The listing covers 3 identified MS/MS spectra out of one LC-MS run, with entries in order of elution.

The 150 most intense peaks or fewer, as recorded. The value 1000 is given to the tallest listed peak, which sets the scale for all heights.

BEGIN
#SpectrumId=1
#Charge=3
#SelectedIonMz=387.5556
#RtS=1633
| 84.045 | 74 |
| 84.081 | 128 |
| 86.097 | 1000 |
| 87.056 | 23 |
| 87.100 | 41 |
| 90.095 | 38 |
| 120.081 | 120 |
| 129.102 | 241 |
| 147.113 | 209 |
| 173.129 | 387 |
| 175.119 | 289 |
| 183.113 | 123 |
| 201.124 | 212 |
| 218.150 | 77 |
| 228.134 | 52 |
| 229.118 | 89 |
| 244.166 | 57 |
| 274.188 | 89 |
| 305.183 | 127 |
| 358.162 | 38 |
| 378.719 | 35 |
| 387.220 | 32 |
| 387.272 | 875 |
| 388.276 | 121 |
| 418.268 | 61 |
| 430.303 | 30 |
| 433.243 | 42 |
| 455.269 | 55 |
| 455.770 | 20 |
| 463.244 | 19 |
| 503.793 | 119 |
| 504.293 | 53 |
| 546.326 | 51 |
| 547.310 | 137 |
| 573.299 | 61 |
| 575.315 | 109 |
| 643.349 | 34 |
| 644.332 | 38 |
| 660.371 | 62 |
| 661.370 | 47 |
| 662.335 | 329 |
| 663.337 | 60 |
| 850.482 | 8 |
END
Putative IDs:
#1 TVLSLSPASSAK [very likely]
#2 TKEGVVEITGK [long shot]
Different peptides fit this precursor.
Peak labels (top candidate):
147.113: y1
218.150: y2
305.183: y3
201.124: b2
129.102: y1-18
183.113: b2-18
173.129: a2
84.081: immonium K-17
86.097: immonium L/I
87.100: immonium L/I isotope
Probable second peptide in the scan: LDELSAK, charge 2, m/z 388.21; its peaks: b2 229.118, b3 358.162, y4 418.268, y5 547.310, y6 662.335

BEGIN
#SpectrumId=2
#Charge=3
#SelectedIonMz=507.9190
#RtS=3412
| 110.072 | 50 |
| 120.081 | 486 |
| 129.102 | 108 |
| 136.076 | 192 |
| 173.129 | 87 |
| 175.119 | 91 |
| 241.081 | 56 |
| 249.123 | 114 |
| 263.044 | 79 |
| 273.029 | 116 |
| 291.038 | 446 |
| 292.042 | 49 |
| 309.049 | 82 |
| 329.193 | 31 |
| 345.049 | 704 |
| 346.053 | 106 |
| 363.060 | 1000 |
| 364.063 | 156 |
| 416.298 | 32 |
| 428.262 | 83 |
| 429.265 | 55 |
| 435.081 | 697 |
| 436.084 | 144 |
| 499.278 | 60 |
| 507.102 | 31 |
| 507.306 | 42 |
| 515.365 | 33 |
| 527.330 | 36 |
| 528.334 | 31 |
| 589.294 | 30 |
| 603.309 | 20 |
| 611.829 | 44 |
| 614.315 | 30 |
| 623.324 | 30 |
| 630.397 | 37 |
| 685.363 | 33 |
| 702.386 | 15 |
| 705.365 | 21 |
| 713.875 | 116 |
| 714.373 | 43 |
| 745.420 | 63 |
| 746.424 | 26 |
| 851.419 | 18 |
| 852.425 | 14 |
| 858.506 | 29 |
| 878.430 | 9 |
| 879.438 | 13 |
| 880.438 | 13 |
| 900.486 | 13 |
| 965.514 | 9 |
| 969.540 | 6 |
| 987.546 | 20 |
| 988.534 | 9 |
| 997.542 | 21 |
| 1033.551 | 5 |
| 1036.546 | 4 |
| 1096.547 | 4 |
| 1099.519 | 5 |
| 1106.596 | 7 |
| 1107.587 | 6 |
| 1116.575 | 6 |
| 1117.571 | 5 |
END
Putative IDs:
#1 FEEEELDDVLRK [near certain]
Peak labels:
416.298: y3
515.365: y4
630.397: y5
745.420: y6
858.506: y7
987.546: y8
1116.575: y9
623.324: y10^2+
129.102: y1-18
969.540: y8-18
614.315: y10-18^2+
249.123: a2
120.081: immonium F
746.424: y6 isotope
1117.571: y9 isotope

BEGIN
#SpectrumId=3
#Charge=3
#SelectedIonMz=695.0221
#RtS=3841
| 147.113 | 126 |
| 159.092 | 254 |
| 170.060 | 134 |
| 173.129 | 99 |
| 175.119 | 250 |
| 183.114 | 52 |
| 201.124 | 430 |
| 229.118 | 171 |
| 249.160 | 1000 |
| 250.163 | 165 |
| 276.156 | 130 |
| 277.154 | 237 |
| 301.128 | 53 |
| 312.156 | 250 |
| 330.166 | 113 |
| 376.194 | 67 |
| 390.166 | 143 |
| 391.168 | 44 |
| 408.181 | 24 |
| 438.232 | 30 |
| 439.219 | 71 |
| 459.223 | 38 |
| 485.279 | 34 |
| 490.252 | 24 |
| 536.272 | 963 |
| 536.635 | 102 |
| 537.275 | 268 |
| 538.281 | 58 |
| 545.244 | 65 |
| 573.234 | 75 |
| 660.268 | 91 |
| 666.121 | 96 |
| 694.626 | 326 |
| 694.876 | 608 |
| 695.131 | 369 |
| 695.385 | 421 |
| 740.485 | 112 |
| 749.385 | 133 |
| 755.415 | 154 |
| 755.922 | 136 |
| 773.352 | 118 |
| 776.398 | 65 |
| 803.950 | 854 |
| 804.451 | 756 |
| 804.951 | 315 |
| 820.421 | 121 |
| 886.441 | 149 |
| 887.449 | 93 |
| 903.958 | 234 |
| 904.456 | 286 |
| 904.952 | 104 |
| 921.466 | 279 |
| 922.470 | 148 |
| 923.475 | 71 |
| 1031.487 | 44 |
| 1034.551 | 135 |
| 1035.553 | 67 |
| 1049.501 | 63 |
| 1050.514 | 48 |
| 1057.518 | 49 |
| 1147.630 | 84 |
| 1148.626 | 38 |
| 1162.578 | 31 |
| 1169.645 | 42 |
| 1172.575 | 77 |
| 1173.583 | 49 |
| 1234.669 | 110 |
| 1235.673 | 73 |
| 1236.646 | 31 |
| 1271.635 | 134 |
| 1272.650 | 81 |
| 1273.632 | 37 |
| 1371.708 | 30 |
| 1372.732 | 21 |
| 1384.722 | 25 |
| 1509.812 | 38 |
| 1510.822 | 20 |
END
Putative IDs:
#1 YLSFNSHSLITANVPYEK [near certain]
Peak labels:
147.113: y1
276.156: y2
439.219: y3
536.272: y4
749.385: y6
820.421: y7
921.466: y8
1034.551: y9
1147.630: y10
1234.669: y11
903.958: y16^2+
277.154: b2
1049.501: b9
904.456: b16^2+
1031.487: b9-18
249.160: a2
173.129: int. LS-28
183.114: int. LS-18
201.124: int. LS
390.166: int. PYE
250.163: a2 isotope
391.168: int. PYE isotope
537.275: y4 isotope
538.281: y4 2nd isotope
904.952: b16^2+ isotope
922.470: y8 isotope
923.475: y8 2nd isotope
1035.553: y9 isotope
1148.626: y10 isotope
1235.673: y11 isotope

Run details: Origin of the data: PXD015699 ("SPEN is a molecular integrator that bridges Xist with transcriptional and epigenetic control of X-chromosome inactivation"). The sample was prepared from Mus musculus. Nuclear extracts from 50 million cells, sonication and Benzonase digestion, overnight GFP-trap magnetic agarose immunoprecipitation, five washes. Recorded for this sample: material: nuclear extract; extract: GFP-trap immunoprecipitate. Proteolysis: trypsin. The fragmentation method was HCD, and the measurements were made on Q Exactive HF-X.